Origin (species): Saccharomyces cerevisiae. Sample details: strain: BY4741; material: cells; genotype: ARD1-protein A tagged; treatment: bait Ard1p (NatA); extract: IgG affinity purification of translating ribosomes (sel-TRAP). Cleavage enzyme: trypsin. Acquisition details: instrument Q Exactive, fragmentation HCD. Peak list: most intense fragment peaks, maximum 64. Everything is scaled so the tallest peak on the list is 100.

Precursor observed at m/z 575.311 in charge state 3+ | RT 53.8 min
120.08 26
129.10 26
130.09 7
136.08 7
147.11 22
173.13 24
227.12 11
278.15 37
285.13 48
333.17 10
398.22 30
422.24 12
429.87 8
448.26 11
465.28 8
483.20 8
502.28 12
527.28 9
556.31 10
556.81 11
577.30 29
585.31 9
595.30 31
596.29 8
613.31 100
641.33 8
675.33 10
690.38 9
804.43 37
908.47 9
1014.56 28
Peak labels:
147.11 → y1 +K
278.15 → y2 +M
448.26 → y4 +GI
577.30 → y5 +E
690.38 → y6 +I
804.43 → y7 +N
1014.56 → y9 +PL
556.31 → y10^2 +P
285.13 → b2 +FH
398.22 → b3 +L
613.31 → b5 +SQ
129.10 → y1-H2O
130.09 → y1-NH3
595.30 → b5-H2O
596.29 → b5-NH3
585.31 → a5
422.24 → internal-PPLN
120.08 → imm(F)
556.81 → y10^2 13C
Likeliest peptide: FHLSQPPLNIEGIMK [0.99]
Mods: none; Chemical formula: C79H126N20O21S; Backbone bonds with an ion: 10 of 14; From protein: GTPase-activating protein BEM2/IPL2 (BEM2, P39960); Stretches of unproven order: F1-H2, S4-Q5, P7-L8, G12-I13